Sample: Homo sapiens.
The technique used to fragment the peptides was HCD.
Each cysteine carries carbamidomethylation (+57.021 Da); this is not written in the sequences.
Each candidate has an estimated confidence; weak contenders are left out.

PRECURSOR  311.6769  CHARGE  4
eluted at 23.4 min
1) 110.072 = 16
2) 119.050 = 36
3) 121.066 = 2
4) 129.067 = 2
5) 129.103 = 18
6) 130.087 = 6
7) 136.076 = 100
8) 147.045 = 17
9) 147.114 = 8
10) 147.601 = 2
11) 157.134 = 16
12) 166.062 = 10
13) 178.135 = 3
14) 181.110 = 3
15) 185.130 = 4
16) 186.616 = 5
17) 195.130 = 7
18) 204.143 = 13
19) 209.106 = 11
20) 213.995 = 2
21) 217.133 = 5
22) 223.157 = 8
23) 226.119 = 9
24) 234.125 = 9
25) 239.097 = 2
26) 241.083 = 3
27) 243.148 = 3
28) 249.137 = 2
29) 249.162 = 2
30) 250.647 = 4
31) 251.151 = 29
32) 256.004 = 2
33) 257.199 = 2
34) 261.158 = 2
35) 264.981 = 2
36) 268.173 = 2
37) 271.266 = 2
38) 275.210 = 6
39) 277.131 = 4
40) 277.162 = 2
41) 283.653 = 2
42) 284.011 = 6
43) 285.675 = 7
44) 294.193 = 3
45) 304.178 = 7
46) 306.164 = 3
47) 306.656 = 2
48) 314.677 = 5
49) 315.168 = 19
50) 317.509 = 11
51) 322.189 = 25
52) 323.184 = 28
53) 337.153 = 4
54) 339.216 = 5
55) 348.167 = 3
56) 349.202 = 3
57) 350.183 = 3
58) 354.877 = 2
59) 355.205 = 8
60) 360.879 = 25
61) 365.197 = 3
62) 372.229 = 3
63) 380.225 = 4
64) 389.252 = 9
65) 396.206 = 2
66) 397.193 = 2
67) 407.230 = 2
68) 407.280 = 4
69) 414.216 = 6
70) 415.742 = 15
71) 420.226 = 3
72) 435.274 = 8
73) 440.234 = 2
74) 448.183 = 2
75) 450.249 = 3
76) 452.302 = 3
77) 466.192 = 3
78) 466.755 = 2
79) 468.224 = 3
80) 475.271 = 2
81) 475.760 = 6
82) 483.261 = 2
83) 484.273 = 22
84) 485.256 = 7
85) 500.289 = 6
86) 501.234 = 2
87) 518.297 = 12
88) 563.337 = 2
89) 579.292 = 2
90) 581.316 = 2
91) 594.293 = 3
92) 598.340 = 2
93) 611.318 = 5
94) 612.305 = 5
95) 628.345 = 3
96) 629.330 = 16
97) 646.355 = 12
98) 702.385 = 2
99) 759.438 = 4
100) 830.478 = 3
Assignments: immonium Y at 136.08, int(LH) at 251.15, y8(3+) at 323.18, y9(3+) at 360.88, int(LHA) at 322.19, y8(2+) at 484.27, y5-NH3(2+) at 315.17, y1-H2O at 129.10, y5-NH3 at 629.33, int(AI-CO) at 157.13, immonium H at 110.07, y7(2+) at 415.74, y4 at 518.30, y5 at 646.36, int(HA) at 209.11, b4-H2O(2+) at 234.13, y3 at 389.25, int(LHAI) at 435.27, int(LH-CO) at 223.16, y1 at 147.11, b4 at 485.26, y3(2+) at 195.13, y2 at 275.21, y1-NH3 at 130.09, b3 at 414.22, y8-NH3(2+) at 475.76, y4-H2O at 500.29, y5-H2O(2+) at 314.68, y3-NH3(2+) at 186.62, y6(2+) at 380.23, y6 at 759.44, y4-H2O(2+) at 250.65, int(AI) at 185.13, y5-H2O at 628.35, y3-NH3 at 372.23, int(NK) at 243.15, int(HA-CO) at 181.11, int(HAIQ) at 450.25, y7 at 830.48, b5 at 598.34, y2-H2O at 257.20, y8-H2O(2+) at 475.27, a2 at 249.16, y7-NH3(2+) at 407.23, b3-H2O at 396.21
Proposed peptide: YLHAIQENKK
Reliability: firm, 99%
PTMs: none
Formula: C56H90N16O16
Monoisotopic mass: 1242.6721 Da
Matched intensity: 68%
Cleavages seen: 9 of 9
Protein: Small integral membrane protein 8 (SMIM8, Q96KF7)
Position in protein: 66-75
Observed mass: 1242.678 Da
Order not fixed by the main ion series: none